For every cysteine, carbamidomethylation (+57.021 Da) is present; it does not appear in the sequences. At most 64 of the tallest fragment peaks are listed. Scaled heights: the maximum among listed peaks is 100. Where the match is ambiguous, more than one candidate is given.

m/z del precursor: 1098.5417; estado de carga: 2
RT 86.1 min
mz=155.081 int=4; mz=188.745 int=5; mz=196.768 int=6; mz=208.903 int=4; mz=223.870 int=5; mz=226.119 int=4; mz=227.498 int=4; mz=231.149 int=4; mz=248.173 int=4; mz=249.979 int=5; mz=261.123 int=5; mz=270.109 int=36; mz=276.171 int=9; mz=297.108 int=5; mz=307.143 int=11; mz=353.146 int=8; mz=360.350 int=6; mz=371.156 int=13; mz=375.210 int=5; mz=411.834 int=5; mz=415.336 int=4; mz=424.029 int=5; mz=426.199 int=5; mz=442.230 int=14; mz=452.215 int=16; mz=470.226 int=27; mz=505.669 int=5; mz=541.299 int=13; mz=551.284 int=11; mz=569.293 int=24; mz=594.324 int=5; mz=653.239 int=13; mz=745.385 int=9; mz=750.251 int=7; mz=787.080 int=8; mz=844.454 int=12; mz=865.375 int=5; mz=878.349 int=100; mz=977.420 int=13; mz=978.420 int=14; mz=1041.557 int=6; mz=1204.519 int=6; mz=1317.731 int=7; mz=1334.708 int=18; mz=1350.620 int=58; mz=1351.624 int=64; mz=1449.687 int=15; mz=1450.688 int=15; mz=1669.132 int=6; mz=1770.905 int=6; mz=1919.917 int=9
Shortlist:
#1 GPAAERDYSNYWAIINDLK - weak, 60%
#2 something else - weak, 40%
Observed mass: 2195.069 Da
Peak assignments: 1770.905: y14, 426.199: b5, 155.081: b2, 226.119: b3

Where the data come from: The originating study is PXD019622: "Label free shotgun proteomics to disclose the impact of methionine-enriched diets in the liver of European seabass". The sample was prepared from Dicentrarchus labrax. The sample: material: liver; time: 85 days of feeding. Peptides were produced with trypsin as the protease. Instrument: Q Exactive.